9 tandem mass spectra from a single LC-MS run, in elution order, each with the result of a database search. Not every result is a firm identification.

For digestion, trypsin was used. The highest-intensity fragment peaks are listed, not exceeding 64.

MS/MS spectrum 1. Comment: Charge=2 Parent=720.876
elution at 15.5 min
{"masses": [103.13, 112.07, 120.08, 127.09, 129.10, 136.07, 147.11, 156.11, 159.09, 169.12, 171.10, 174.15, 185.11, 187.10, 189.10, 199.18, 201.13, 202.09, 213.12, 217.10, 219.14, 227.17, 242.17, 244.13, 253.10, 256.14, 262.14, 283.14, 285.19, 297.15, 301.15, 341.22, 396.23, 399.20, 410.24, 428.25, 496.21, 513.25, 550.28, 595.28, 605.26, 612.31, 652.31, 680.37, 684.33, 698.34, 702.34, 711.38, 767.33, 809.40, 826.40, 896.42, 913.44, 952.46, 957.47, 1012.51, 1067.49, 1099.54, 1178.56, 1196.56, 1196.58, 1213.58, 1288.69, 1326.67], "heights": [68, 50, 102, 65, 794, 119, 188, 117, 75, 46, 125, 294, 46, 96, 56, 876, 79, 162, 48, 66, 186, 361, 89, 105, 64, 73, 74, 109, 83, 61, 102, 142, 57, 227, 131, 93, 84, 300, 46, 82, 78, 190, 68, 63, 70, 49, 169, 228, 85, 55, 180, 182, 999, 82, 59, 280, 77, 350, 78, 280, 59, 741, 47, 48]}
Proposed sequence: LINSVSDVVNHDK picked at isotope +1
Estimated confidence: 99%
Matched peaks:
- 262.14: y2
- 399.20: y3
- 513.25: y4
- 612.31: y5
- 711.38: y6
- 826.40: y7
- 913.44: y8
- 1012.51: y9
- 1099.54: y10
- 550.28: y10^2
- 1213.58: y11
- 1326.67: y12
- 341.22: b3
- 428.25: b4
- 244.13: y2-18
- 496.21: y4-17
- 595.28: y5-17
- 896.42: y8-17
- 1196.56: y11-17
- 410.24: b4-18

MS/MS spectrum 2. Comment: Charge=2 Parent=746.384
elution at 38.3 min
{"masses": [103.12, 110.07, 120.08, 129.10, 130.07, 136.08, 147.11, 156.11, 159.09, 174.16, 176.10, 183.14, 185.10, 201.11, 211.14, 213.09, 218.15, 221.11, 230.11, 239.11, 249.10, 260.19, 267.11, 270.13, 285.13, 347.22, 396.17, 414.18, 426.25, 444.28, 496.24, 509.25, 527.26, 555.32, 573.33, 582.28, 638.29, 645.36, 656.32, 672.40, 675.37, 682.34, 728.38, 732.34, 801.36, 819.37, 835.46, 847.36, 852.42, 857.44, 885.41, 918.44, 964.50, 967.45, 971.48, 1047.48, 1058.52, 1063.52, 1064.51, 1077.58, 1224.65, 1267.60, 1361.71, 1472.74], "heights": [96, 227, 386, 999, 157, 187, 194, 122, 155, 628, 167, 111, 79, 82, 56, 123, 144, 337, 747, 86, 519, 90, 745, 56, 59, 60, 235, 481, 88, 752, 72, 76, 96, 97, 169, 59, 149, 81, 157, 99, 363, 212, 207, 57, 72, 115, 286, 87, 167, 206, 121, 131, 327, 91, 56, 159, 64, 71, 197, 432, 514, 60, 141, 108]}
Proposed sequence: EHFLEYVEPSLK picked at isotope +1
Estimated confidence: 99%
Matched peaks:
- 147.11: y1
- 260.19: y2
- 444.28: y4
- 573.33: y5
- 672.40: y6
- 835.46: y7
- 964.50: y8
- 1077.58: y9
- 1224.65: y10
- 1361.71: y11
- 267.11: b2
- 414.18: b3
- 527.26: b4
- 819.37: b6
- 918.44: b7
- 1047.48: b8
- 129.10: y1-18
- 555.32: y5-18
- 249.10: b2-18
- 396.17: b3-18
- 509.25: b4-18
- 638.29: b5-18
- 801.36: b6-18
- 239.11: a2
- 110.07: imm(H)
- 120.08: imm(F)
- 136.08: imm(Y)

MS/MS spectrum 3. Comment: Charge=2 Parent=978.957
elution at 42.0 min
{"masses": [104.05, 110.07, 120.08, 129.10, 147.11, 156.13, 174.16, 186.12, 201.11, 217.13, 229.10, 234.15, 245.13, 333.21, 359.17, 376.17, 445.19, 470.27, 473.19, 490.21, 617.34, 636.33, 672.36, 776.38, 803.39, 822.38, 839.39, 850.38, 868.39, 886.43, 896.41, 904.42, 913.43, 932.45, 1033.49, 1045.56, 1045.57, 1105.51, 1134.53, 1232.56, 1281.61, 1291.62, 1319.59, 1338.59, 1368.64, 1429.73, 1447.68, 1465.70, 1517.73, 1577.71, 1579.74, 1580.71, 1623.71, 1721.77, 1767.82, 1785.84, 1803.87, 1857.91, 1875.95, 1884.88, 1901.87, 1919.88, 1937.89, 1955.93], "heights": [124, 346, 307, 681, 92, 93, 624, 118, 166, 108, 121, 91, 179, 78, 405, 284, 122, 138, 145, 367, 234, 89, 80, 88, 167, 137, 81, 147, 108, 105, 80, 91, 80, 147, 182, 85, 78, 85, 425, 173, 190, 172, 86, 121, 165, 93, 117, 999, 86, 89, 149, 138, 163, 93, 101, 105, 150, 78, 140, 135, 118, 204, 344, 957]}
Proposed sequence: MPFNPSFTTEADFHVSK picked at isotope +2
Estimated confidence: 99%
Matched peaks:
- 147.11: y1
- 234.15: y2
- 470.27: y4
- 617.34: y5
- 932.45: y8
- 1033.49: y9
- 1134.53: y10
- 1281.61: y11
- 1368.64: y12
- 1465.70: y13
- 1579.74: y14
- 229.10: b2
- 376.17: b3
- 490.21: b4
- 1721.77: b15
- 129.10: y1-18
- 1447.68: y13-18
- 473.19: b4-17
- 201.11: a2
- 359.17: internal PFN
- 104.05: imm(M)
- 110.07: imm(H)
- 120.08: imm(F)

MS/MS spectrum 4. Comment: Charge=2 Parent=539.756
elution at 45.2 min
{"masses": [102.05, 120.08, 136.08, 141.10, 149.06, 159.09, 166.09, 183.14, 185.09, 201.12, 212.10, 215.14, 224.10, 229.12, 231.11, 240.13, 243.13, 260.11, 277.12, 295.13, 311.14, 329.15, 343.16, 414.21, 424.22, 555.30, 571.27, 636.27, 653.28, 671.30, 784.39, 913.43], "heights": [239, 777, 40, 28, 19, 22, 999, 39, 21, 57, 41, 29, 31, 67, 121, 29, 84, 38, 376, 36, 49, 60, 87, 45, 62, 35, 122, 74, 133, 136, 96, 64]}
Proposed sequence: LDNPSGSLEF
Estimated confidence: 99%
Matched peaks:
- 166.09: y1
- 295.13: y2
- 229.12: b2
- 343.16: b3
- 671.30: b7
- 784.39: b8
- 913.43: b9
- 277.12: y2-18
- 653.28: b7-18
- 201.12: a2
- 185.09: internal PS
- 212.10: internal NP
- 243.13: internal LE
- 329.15: internal PSGS
- 571.27: internal PSGSLE
- 102.05: imm(E)
- 120.08: imm(F)

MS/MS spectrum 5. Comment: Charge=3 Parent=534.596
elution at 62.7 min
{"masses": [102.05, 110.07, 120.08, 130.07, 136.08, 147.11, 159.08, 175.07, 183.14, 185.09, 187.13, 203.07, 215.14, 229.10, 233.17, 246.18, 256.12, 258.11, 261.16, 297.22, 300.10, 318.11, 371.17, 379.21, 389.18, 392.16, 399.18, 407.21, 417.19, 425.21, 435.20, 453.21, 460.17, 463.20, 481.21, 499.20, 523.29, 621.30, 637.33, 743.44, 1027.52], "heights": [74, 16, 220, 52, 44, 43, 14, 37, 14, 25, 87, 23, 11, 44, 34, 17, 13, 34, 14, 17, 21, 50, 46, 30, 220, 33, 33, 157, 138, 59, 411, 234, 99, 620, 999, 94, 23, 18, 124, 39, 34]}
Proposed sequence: DSDAAIEFINNYVK picked at isotope +3
Estimated confidence: 80%
Close rivals: other (prob. 20%)
Matched peaks:
- 147.11: y1
- 246.18: y2
- 523.29: y4
- 637.33: y5
- 203.07: b2
- 460.17: b5
- 175.07: a2
- 102.05: imm(E)
- 120.08: imm(F)
- 136.08: imm(Y)

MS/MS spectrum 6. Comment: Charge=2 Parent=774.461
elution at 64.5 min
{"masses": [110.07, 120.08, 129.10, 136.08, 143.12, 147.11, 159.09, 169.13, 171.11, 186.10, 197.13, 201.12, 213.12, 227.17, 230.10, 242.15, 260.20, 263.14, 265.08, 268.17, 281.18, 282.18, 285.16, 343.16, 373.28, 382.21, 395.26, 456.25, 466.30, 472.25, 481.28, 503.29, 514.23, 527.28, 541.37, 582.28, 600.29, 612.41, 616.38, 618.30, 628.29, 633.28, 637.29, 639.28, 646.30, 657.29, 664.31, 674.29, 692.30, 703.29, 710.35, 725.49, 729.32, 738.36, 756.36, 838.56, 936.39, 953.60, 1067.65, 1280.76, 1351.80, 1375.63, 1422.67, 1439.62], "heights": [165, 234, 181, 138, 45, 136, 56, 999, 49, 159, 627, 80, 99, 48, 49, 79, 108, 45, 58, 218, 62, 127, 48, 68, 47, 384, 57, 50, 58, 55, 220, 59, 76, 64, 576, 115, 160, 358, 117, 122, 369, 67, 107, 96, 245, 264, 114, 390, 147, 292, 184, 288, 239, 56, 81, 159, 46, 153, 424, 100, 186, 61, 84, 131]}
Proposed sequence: (+26)-AVANVNDIIAPALIK
Estimated confidence: 90%
Matched peaks:
- 147.11: y1
- 260.20: y2
- 373.28: y3
- 541.37: y5
- 612.41: y6
- 725.49: y7
- 953.60: y9
- 1067.65: y10
- 1280.76: y12
- 1351.80: y13
- 197.13: b2
- 268.17: b3
- 382.21: b4
- 481.28: b5
- 710.35: b7
- 282.18: internal IAP
- 285.16: internal VAN
- 343.16: internal NDI
- 395.26: internal IIAP
- 456.25: internal NDII

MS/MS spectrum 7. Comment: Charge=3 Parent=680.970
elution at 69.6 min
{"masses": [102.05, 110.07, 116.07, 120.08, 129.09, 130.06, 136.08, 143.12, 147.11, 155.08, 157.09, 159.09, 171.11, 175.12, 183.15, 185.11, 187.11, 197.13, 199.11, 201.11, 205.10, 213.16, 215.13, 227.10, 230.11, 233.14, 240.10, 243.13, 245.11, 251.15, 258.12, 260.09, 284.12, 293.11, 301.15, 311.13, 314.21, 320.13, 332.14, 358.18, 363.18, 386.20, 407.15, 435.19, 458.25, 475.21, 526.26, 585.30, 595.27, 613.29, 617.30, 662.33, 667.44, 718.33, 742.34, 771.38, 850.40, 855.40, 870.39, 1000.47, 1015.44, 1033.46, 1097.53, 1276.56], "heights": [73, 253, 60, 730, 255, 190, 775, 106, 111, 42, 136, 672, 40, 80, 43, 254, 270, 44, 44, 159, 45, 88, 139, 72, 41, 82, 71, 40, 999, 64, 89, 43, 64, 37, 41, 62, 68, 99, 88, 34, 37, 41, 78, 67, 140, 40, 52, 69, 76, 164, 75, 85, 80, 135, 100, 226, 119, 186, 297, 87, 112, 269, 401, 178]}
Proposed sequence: SPGSQGVEQYWGIFGDSPE picked at isotope +1
Estimated confidence: 90%
Matched peaks:
- 245.11: y2
- 332.14: y3
- 613.29: b7
- 742.34: b8
- 870.39: b9
- 1033.46: b10
- 1276.56: b12
- 227.10: y2-18
- 311.13: b4-18
- 1015.44: b10-18
- 585.30: a7
- 143.12: internal GI-28
- 155.08: internal PG
- 171.11: internal GI
- 205.10: internal FG
- 260.09: internal GDS
- 320.13: internal FGD
- 407.15: internal FGDS
- 526.26: internal PGSQGV
- 120.08: imm(F)
- 136.08: imm(Y)
- 159.09: imm(W)

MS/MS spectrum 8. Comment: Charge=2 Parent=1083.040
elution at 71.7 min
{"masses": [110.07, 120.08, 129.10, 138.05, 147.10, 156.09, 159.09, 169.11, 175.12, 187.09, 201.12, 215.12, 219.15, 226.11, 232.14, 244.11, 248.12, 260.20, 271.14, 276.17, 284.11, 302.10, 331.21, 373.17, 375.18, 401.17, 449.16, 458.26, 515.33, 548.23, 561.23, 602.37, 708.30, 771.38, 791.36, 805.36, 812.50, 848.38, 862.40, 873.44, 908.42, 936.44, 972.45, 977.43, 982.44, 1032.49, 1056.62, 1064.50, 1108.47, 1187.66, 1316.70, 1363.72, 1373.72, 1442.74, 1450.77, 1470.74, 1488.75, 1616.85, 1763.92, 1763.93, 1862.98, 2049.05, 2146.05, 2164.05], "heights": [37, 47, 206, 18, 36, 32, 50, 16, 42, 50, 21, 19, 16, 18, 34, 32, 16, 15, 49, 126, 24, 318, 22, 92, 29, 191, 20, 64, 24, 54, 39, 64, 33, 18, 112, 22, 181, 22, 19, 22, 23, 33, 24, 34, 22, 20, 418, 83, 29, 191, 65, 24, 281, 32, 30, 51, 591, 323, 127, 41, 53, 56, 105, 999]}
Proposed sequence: DADVFKN(deam)GEMPFPISLAVGR picked at isotope +1
Estimated confidence: 90%
Matched peaks:
- 175.12: y1
- 232.14: y2
- 331.21: y3
- 515.33: y5
- 602.37: y6
- 812.50: y8
- 1056.62: y10
- 1187.66: y11
- 1316.70: y12
- 1373.72: y13
- 1488.75: y14
- 1616.85: y15
- 1763.92: y16
- 1862.98: y17
- 2049.05: y19
- 302.10: b3
- 401.17: b4
- 548.23: b5
- 791.36: b7
- 848.38: b8
- 977.43: b9
- 1108.47: b10
- 1470.74: y14-18
- 908.42: b17-18^2
- 373.17: a4
- 201.12: internal IS
- 276.17: internal FK
- 120.08: imm(F)

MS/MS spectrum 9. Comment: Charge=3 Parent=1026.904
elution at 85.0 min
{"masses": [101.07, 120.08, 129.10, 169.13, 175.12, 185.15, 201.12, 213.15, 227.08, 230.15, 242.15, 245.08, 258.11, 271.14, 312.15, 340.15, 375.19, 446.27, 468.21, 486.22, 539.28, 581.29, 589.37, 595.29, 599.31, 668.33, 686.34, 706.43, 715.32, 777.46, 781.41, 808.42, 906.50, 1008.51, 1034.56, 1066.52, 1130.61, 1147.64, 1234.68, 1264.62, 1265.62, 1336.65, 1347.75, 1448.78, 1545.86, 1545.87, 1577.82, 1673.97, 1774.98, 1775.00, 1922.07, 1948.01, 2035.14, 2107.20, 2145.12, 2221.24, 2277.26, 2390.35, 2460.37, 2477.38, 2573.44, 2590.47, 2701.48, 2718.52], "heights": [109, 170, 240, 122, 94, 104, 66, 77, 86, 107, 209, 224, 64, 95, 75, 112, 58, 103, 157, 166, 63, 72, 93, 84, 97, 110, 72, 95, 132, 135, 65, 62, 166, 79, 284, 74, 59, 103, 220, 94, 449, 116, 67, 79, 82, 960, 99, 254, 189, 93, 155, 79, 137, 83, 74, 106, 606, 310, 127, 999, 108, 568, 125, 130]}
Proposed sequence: EDLQLSLGNALFTKPTLSIQEAFLGTLR picked at isotope +3
Estimated confidence: 99%
Matched peaks:
- 175.12: y1
- 446.27: y4
- 706.43: y6
- 777.46: y7
- 906.50: y8
- 1034.56: y9
- 1147.64: y10
- 1234.68: y11
- 1347.75: y12
- 1545.87: y14
- 1673.97: y15
- 1775.00: y16
- 1922.07: y17
- 2035.14: y18
- 2277.26: y21
- 2390.35: y22
- 2477.38: y23
- 2590.47: y24
- 2718.52: y25
- 245.08: b2
- 486.22: b4
- 599.31: b5
- 686.34: b6
- 1130.61: y10-17
- 2460.37: y23-17
- 2573.44: y24-17
- 2701.48: y25-17
- 340.15: b3-18
- 468.21: b4-18
- 581.29: b5-18
- 668.33: b6-18
- 781.41: b7-18
- 242.15: internal LQ
- 101.07: imm(Q)
- 120.08: imm(F)